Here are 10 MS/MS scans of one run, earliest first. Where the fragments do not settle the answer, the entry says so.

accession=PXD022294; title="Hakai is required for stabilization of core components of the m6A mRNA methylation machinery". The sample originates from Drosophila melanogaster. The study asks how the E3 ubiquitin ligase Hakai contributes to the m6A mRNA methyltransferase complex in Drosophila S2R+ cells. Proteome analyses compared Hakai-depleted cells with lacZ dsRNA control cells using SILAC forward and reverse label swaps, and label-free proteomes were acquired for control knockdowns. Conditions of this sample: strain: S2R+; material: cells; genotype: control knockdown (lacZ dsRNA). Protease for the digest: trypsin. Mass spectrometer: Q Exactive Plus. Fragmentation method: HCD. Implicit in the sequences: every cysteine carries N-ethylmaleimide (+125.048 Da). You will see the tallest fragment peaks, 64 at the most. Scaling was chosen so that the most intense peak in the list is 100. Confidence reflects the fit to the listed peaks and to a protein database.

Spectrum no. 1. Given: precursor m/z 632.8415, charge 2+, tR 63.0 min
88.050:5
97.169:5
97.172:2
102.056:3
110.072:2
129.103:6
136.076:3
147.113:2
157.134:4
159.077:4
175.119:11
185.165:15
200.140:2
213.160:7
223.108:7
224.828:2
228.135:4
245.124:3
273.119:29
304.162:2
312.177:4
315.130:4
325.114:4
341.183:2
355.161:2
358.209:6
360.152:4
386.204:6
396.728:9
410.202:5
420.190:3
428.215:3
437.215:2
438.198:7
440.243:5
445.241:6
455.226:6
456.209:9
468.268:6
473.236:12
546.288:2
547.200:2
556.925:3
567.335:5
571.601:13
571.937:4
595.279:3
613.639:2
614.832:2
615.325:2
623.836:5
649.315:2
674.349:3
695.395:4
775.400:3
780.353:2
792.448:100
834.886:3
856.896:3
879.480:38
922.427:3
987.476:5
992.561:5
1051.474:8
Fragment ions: y1 +R 175.119, y2 +H 312.177, y4 +GV 468.268, y5 +V 567.335, y7 +GA 695.395, y8 +P 792.448, y8 2+ 396.728, y9 +S 879.480, y9 2+ 440.243, y10 +L 992.561, b2 +TG 159.077, b3 +N 273.119, b4 +L 386.204, b5 +S 473.236, b5-H2O 455.226, b5-NH3 456.209, a3 245.124, a4 358.209, a5 445.241, parent-H2O 2+ 623.836, internal-NL-CO 200.140, internal-NL 228.135, imm H 110.072
ID: TGNLSPGAVGVHR
Conf.: near certain
Mods: none
Precursor error: +0.1 ppm
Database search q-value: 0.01
Taxon: Drosophila melanogaster
Measured neutral mass: 1263.668 Da

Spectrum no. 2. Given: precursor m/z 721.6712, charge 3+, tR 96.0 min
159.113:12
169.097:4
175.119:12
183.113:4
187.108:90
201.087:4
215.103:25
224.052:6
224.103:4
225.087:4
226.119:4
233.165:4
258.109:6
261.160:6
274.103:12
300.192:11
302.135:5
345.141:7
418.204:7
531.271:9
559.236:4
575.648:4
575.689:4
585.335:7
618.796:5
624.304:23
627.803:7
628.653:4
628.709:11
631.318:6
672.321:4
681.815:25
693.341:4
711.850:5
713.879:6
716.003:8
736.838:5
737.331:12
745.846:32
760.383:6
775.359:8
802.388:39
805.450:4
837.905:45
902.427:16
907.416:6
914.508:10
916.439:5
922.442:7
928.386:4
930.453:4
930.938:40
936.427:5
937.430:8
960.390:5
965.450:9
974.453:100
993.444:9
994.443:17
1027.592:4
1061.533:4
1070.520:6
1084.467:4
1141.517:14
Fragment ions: y1 +R 175.119, y10 1061.533, y10 2+ 531.271, y12 2+ +AD 624.304, y13 2+ +D 681.815, y14 2+ +Q 745.846, y15 2+ +L 802.388, y16 2+ +A 837.905, y17 2+ +E 902.427, y18 2+ +G 930.938, y19 2+ +S 974.453, b2 +DV 215.103, b3 +S 302.135, b6 +GEA 559.236, b7 +L 672.321, b20 2+ 994.443, y14-H2O 2+ 736.838, y14-NH3 2+ 737.331, y19-H2O 2+ 965.450, a2 187.108, internal-EA 201.087, internal-GEA 258.109, internal-SGE 274.103, internal-SGEA 345.141
ID: DVSGEALQDADEASSTPTGRR at M+1
Conf.: near certain
Mods: none
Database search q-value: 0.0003
Taxon: Drosophila melanogaster
Measured neutral mass: 2161.992 Da (M+1 peak)

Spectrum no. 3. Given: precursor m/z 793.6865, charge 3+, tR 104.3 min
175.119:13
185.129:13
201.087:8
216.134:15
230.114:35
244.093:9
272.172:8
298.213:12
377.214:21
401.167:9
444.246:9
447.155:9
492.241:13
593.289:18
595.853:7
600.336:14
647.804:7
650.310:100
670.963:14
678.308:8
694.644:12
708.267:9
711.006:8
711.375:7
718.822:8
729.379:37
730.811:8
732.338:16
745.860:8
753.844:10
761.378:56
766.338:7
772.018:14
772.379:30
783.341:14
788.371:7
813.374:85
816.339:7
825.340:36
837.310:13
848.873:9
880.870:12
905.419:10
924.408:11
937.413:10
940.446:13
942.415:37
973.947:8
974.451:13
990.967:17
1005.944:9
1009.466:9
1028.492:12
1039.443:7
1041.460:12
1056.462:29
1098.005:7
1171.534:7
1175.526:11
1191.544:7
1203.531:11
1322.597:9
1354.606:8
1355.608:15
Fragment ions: y1 +R 175.119, y3 +TT 377.214, y4 +D 492.241, y5 +T 593.289, y6 +G 650.310, y7 +Y 813.374, y8 +E 942.415, y9 +N 1056.462, y10 +F 1203.531, y14 2+ 825.340, b2 +SK 216.134, b4 +LN(+0.98) 444.246, b6 +GV 600.336, b7 +E 729.379, b10 +PSD 1028.492, b11 +M(+15.99) 1175.526, b12 +F 1322.597, b13 2+ +N 718.822, b14 2+ +E 783.341, y8-H2O 924.408, y9-NH3 1039.443, y14-H2O 2+ 816.339, b7-H2O 711.375, parent-CH4SO 3+ 772.018, internal-NE 244.093, internal-N(+0.98)GVE 401.167, internal-PSDM(+15.99) 447.155, internal-PSDM(+15.99)FN 708.267
ID: SKLN(+0.98)GVEPSDM(+15.99)FNEYGTDTTR at M+1
Conf.: very likely
Mods: deamidation on N4 and oxidation on M11
Taxon: Drosophila melanogaster
Measured neutral mass: 2378.038 Da (M+1 peak)

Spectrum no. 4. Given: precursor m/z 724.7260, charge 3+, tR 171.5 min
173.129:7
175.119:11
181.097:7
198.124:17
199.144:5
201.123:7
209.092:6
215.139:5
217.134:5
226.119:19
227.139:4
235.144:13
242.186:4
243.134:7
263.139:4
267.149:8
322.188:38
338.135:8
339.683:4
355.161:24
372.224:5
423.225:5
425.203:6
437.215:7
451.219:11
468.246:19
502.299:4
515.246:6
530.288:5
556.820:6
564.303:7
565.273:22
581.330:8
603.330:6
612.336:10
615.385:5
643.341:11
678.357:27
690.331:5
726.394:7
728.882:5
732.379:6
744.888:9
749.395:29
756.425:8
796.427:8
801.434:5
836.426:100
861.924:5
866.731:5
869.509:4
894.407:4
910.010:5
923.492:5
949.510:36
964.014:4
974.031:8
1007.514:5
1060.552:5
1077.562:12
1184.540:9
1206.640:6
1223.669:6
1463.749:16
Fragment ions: y1 +R 175.119, y2 +F 322.188, y3 +D 437.215, y4 +Q 565.273, y5 +I 678.357, y5 2+ 339.683, y6 +A 749.395, y7 +S 836.426, y8 +I 949.510, y9 +Q 1077.562, y13 1463.749, y13 2+ 732.379, y14 2+ +K 796.427, y17 2+ +ELL 974.031, b2 +(+26.02)-QA 226.119, b3 +E 355.161, b4 +L 468.246, b5 +L 581.330, b11 1223.669, b11 2+ 612.336, y9-NH3 1060.552, y9-H2O 2+ 530.288, b2-NH3 209.092, b3-NH3 338.135, b4-NH3 451.219, b5-NH3 564.303, b11-NH3 1206.640, b11-H2O 2+ 603.330, a2 198.124, internal-IS-CO 173.129, internal-IS 201.123, internal-EL-CO 215.139, internal-LK 242.186, internal-EL 243.134, internal-PTSTQ 515.246
ID: (+26.02)-QAELLKPTSTQISAIQDFR
Conf.: toss-up
Measured neutral mass: 2171.156 Da

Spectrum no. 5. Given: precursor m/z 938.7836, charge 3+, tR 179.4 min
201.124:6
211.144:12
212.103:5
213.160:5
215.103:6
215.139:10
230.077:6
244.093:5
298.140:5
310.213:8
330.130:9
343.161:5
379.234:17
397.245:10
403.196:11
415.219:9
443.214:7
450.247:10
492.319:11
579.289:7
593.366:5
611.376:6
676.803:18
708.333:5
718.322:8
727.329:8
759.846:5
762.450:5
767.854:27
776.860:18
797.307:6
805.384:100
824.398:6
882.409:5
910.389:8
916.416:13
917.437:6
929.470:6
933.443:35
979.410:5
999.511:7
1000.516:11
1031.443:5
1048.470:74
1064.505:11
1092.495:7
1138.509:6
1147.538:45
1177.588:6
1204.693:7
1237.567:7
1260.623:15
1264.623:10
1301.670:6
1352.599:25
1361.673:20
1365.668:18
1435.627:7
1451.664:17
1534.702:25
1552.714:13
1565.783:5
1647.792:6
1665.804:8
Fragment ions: y3 +FQR 450.247, y4 +E 579.289, y5 +E 708.333, y6 +P 805.384, y6 2+ 403.196, y7 +Q 933.443, y8 +D 1048.470, y9 +V 1147.538, y10 +I 1260.623, y11 +T 1361.673, b2 +VD 215.103, b3 +D 330.130, b4 +I 443.214, b11 1237.567, b12 +D 1352.599, b12 2+ 676.803, b13 +V 1451.664, b14 +T 1552.714, b14 2+ 776.860, b15 +I 1665.804, y7-NH3 916.416, y8-NH3 1031.443, b14-H2O 1534.702, b14-H2O 2+ 767.854, b15-H2O 1647.792, b15-H2O 2+ 824.398, a4 415.219, internal-LS 201.124, internal-IV 213.160, internal-TI 215.139, internal-DN 230.077, internal-DQ 244.093, internal-LDN 343.161
ID: VDDILSDHLDNDVTIVDQPEEFQR at M+2
Conf.: near certain
Mods: none
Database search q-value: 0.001
Taxon: Drosophila melanogaster
Measured neutral mass: 2813.329 Da (M+2 peak)

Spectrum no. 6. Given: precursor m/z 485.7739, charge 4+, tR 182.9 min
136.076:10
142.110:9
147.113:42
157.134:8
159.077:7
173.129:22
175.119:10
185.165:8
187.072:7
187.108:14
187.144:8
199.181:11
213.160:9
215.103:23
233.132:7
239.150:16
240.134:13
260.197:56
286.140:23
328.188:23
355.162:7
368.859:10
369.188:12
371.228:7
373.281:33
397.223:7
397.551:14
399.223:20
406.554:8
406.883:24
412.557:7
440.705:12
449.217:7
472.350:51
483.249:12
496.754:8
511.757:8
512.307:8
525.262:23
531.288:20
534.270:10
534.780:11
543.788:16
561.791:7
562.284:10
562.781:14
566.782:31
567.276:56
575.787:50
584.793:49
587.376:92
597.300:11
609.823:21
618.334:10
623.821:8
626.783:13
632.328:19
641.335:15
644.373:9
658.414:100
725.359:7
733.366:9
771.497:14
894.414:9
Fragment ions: y1 +K 147.113, y2 +L 260.197, y3 +L 373.281, y3 2+ 187.144, y4 +V 472.350, y5 +D 587.376, y6 +A 658.414, y7 +L 771.497, b8 2+ 449.217, b10 2+ +IG 534.270, b11 2+ +T 584.793, b12 2+ +L 641.335, b2-H2O 239.150, b2-NH3 240.134, b3-NH3 355.162, b7-NH3 733.366, b8-NH3 2+ 440.705, b9-H2O 2+ 496.754, b10-H2O 2+ 525.262, b11-H2O 2+ 575.787, b12-H2O 2+ 632.328, b14-H2O 2+ 725.359, internal-GT 159.077, internal-VL-CO 185.165, internal-AD 187.072, internal-DV-CO 187.108, internal-VL 213.160, internal-DV 215.103, internal-ADV 286.140, internal-DVL 328.188, internal-LADV 399.223
ID: QKDGALHM(+15.99)IGTLADVLLK at M+1
Conf.: near certain
Mods: oxidation on M8
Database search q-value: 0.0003
Taxon: Drosophila melanogaster
Measured neutral mass: 1939.066 Da (M+1 peak)

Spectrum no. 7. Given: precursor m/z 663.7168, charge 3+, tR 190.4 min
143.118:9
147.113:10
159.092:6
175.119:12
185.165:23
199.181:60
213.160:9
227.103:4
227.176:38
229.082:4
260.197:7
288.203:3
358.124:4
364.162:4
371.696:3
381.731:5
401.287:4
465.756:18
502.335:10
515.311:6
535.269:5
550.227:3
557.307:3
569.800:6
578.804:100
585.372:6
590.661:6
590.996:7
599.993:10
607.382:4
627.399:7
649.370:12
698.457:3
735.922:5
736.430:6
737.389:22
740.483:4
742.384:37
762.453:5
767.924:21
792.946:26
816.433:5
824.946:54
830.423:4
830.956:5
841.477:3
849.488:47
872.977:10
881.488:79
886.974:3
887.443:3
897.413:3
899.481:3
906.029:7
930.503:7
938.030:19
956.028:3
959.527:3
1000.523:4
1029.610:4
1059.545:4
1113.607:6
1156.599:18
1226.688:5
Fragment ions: y1 +R 175.119, y2 +I 288.203, y3 +I 401.287, y4 +T 502.335, y5 +M(+15.99) 649.370, y6 +I 762.453, y6 2+ 381.731, y9 +PGL 1029.610, y9 2+ 515.311, y13 2+ 767.924, y14 2+ +N 824.946, y15 2+ +L 881.488, y16 2+ +L 938.030, b2 +LL 227.176, b8 959.527, b10 +PG 1113.607, b10 2+ 557.307, b11 +L 1226.688, y5-CH4SO 585.372, y6-CH4SO 698.457, y13-CH4SO 2+ 735.922, y14-CH4SO 2+ 792.946, y14-NH3 2+ 816.433, y15-CH4SO 2+ 849.488, y15-NH3 2+ 872.977, y16-CH4SO 2+ 906.029, a2 199.181
ID: LLLNGERYPGLIM(+15.99)TIIR at M+1
Conf.: near certain
Mods: oxidation on M13
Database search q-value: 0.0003
Taxon: Drosophila melanogaster
Measured neutral mass: 1988.129 Da (M+1 peak)

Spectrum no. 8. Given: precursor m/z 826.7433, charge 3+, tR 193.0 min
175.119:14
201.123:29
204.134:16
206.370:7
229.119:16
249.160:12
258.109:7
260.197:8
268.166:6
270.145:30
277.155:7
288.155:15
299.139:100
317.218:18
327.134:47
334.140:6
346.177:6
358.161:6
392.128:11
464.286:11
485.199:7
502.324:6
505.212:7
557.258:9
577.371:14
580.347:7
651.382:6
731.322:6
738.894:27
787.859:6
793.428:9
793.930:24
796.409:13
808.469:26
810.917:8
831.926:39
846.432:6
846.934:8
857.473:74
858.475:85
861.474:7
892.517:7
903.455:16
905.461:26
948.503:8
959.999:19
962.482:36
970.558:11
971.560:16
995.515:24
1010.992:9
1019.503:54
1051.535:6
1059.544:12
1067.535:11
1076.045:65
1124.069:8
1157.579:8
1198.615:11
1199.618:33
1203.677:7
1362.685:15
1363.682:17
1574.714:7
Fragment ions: y2 +GK 204.134, y3 +L 317.218, y4 +F 464.286, y5 +L 577.371, y8 +SID 892.517, y13 2+ 738.894, y14 2+ +D 796.409, y15 2+ +A 831.926, y16 2+ +F 905.461, y17 2+ +N 962.482, y18 2+ +N 1019.503, y19 2+ +L 1076.045, y20 2+ +Y 1157.579, b2 +YY 327.134, y18-NH3 2+ 1010.992, y19-NH3 2+ 1067.535, a2 299.139, internal-SI 201.123, internal-ID 229.119, internal-YL-CO 249.160, internal-YL 277.155, internal-FAD 334.140
ID: YYLNNFADGQRQDSIDLFLGK at M+1
Conf.: near certain
Mods: none
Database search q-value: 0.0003
Taxon: Drosophila melanogaster
Measured neutral mass: 2477.208 Da (M+1 peak)

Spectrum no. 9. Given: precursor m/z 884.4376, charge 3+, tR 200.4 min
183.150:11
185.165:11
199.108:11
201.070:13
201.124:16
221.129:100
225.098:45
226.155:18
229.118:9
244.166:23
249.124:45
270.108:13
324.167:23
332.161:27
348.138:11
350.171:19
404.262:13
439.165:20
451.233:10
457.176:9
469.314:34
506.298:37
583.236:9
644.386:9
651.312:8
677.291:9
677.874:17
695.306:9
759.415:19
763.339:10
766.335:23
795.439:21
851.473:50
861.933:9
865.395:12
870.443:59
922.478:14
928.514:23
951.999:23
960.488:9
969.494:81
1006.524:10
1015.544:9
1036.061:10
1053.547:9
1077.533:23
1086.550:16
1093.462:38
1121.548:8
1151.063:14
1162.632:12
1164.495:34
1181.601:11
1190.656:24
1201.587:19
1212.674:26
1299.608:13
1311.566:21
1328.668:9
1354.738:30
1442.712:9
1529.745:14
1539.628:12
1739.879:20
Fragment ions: y2 +PK 244.166, y4 +PK 469.314, y8 1053.547, y9 +Q 1181.601, y10 +F 1328.668, y11 +N 1442.712, y12 +S 1529.745, y14 +PL 1739.879, y14 2+ 870.443, y16 2+ +PT 969.494, y18 2+ +SE 1077.533, y19 2+ +F 1151.063, y20 2+ +T 1201.587, b2 +TF 249.124, b3 +T 350.171, b10 1121.548, y2-H2O 226.155, y14-NH3 2+ 861.933, y16-H2O 2+ 960.488, b3-H2O 332.161, b6-H2O 695.306, a2 221.129, internal-PT 199.108, internal-LS 201.124
ID: TFTFSEPTPLSNFQENCIPKPK at M+1
Conf.: near certain
Mods: only the fixed ones
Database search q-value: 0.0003
Taxon: Drosophila melanogaster
Measured neutral mass: 2650.291 Da (M+1 peak)

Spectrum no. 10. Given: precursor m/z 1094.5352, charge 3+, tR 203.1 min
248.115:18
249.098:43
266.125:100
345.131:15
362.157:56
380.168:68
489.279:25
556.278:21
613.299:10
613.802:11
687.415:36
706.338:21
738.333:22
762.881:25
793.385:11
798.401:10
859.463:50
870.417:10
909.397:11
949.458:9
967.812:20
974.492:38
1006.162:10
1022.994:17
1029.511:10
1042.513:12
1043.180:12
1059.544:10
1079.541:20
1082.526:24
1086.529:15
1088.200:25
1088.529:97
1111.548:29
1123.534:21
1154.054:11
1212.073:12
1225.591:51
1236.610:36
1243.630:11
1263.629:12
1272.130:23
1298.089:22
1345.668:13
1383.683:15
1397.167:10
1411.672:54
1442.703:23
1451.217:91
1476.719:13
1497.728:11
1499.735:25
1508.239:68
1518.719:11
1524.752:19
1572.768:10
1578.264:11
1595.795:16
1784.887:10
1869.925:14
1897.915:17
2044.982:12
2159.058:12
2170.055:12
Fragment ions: y4 489.279, y6 +VV 687.415, y8 +GD 859.463, y9 +D 974.492, y10 +H 1111.548, y10 2+ 556.278, y11 +N 1225.591, y11 2+ 613.299, y12 +W 1411.672, y12 2+ 706.338, y13 +L 1524.752, y13 2+ 762.881, y14 +A 1595.795, y14 2+ 798.401, y17 +NST 1897.915, y17 2+ 949.458, y18 +F 2044.982, y18 2+ 1022.994, y19 2+ +L 1079.541, y22 2+ +NTL 1243.630, y23 2+ +G 1272.130, y24 2+ +F 1345.668, y26 2+ +PN 1451.217, y26 3+ 967.812, y27 2+ +N 1508.239, b2 +HQ 266.125, b3 +N 380.168, b6 +PNF 738.333, b8 +GN 909.397, b10 +TL 1123.534, b11 +L 1236.610, b12 +F 1383.683, b13 +N 1497.728, b17 1869.925, b19 +WN 2170.055, b20 2+ +H 1154.054, y23-NH3 2+ 1263.629, y26-NH3 2+ 1442.703, y27-NH3 2+ 1499.735, b2-H2O 248.115, b2-NH3 249.098, b3-H2O 362.157, b16-NH3 2+ 870.417, parent-H2O 3+ 1088.200, parent-NH3 3+ 1088.529, y11 2+ 13C 613.802
ID: HQNPNFGNTLLFNSTALWNHDGDVVSNLR at M+1
Conf.: near certain
Mods: none
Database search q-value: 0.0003
Taxon: Drosophila melanogaster
Measured neutral mass: 3280.584 Da (M+1 peak)